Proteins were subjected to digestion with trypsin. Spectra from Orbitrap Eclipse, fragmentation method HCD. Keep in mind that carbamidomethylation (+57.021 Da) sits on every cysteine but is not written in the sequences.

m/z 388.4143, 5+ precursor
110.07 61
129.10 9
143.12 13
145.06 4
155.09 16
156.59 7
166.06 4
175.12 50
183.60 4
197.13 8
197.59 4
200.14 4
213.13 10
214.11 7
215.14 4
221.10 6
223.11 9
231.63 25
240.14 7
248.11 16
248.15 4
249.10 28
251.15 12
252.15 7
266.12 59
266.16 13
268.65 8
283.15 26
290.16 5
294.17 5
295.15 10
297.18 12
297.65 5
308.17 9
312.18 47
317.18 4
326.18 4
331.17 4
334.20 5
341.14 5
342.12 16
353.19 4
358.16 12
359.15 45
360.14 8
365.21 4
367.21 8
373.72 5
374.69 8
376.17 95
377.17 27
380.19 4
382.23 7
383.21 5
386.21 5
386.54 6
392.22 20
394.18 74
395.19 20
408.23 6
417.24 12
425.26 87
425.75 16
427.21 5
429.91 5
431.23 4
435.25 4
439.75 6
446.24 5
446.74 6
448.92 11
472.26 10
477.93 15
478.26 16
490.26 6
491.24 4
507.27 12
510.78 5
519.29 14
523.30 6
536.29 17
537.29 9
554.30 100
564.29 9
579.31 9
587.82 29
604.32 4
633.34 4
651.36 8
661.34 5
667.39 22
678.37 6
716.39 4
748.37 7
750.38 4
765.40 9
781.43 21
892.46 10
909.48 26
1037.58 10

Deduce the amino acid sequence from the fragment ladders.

Taking the precursor at m/z 388.4143 with its charge of 5+, we get a neutral mass of 1937.035 Da.

y ions read from the C-terminal end; the starting point is water plus a proton (19.018):
y1 175.12: +156.10 = R
y2 312.18: +137.06 = H
y3 425.26: +113.08 = L/I
y4 554.30: +129.04 = E
y5 667.39: +113.09 = L/I
y6 781.43: +114.04 = N
y7 909.48: +128.05 = Q
y8 1037.58: +128.10 = K
The last y ion falls 900.46 short of MH+, which corresponds to an unread stretch

The b ions, taken from the N-terminus, build up from a proton (1.007):
b2 266.12: +265.11 = a gap consistent with H + Q
b3 394.18: +128.06 = Q
b4 507.27: +113.09 = L/I

Across the two ladders, b 507.27 to the complement of y 1037.58: 394.20 = an unread stretch

The steps fix {265.11}QL{394.20}KQNLELHR, where a mass stands for residues that they leave open. Leu and Ile weigh the same, so both are written L.

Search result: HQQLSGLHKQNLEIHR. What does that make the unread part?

265.11: HQ, 265.117 by calculation
394.20: SGLH, 394.196 by calculation
Peptide mass: 1937.034 Da (calculated).

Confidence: 99%
Peak assignments: 175.12 y1, 312.18 y2, 156.59 y2(2+), 425.26 y3, 213.13 y3(2+), 554.30 y4, 667.39 y5, 334.20 y5(2+), 781.43 y6, 909.48 y7, 1037.58 y8, 519.29 y8(2+), 587.82 y9(2+), 392.22 y9(3+), 429.91 y10(3+), 448.92 y11(3+), 716.39 y12(2+), 477.93 y12(3+), 266.12 b2, 394.18 b3, 197.59 b3(2+), 507.27 b4, 297.65 b5(2+), 579.31 b10(2+), 386.54 b10(3+), 294.17 y2-18, 295.15 y2-17, 408.23 y3-17, 536.29 y4-18, 268.65 y4-18(2+), 892.46 y7-17, 446.24 y7-18(2+), 510.78 y8-17(2+), 248.11 b2-18, 249.10 b2-17, 376.17 b3-18, 145.06 internal-SG, 251.15 internal-LH, 266.16 internal-HK, 308.17 internal-GLH, 380.19 internal-EIH, 110.07 immonium H, 478.26 y12(3+) M+1